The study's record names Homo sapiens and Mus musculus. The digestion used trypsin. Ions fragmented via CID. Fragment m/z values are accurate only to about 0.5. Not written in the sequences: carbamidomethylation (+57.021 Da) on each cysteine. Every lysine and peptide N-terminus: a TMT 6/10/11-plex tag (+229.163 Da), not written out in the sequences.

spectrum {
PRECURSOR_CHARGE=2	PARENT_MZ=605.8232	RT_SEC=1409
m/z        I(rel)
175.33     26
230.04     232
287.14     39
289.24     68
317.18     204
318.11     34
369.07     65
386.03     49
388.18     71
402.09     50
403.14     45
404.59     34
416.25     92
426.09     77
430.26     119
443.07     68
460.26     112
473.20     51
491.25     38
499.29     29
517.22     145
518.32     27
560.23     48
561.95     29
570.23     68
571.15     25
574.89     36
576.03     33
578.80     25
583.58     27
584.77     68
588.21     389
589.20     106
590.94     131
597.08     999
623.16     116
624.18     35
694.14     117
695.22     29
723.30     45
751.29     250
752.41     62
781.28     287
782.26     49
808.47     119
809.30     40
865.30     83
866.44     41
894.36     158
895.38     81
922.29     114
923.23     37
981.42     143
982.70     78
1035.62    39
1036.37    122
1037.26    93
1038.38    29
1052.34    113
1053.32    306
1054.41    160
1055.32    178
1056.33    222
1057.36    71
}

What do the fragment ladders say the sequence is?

Charge 2+ and m/z 605.8232 put the neutral mass of the precursor at 1209.632 Da.

y ladder as read from the C-terminus, with water plus a proton (19.018) as the base:
y? 460.26: +441.24 = residues not identified by this step
y? 623.16: +162.90 = Y
y? 694.14: +70.98 = A
y? 781.28: +87.14 = S
y? 894.36: +113.08 = L/I
The whole peptide (MH+) lies 316.28 above the last y ion, matching S with the terminal +229.16

The b series goes from the N-terminus, and its starting value is a proton (1.007):
b1 317.18: +316.17 = S with the terminal +229.16
b2 430.26: +113.08 = L/I
b3 517.22: +86.96 = S
b4 588.21: +70.99 = A
b5 751.29: +163.08 = Y
b6 808.47: +57.18 = G
b7 865.30: +56.83 = G
b8 922.29: +56.99 = G
b9 1036.37: +114.08 = N
Spacing between the final b ion and MH+ minus water: 156.26 = R

Calculated mass 1209.630 Da; matched peptide SLSAYGGGNR. The masses do not tell L from I, so that choice is not read from the ladders.

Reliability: confident, 99%
Ion assignments:
* 460.26 = y5
* 623.16 = y6
* 694.14 = y7
* 781.28 = y8
* 894.36 = y9
* 317.18 = b1
* 430.26 = b2
* 517.22 = b3
* 588.21 = b4
* 751.29 = b5
* 808.47 = b6
* 865.30 = b7
* 922.29 = b8
* 1036.37 = b9
* 386.03 = y4-17
* 443.07 = y5-17
* 499.29 = b3-18
* 570.23 = b4-18
* 402.09 = a2
* 560.23 = a4
* 723.30 = a5
* 597.08 = precursor-18^2+
* 518.32 = b3 iso1
* 571.15 = b4-18 iso1
* 589.20 = b4 iso1
* 624.18 = y6 iso1
* 695.22 = y7 iso1
* 752.41 = b5 iso1
* 782.26 = y8 iso1
* 809.30 = b6 iso1
* 866.44 = b7 iso1
* 895.38 = y9 iso1
* 923.23 = b8 iso1
* 1037.26 = b9 iso1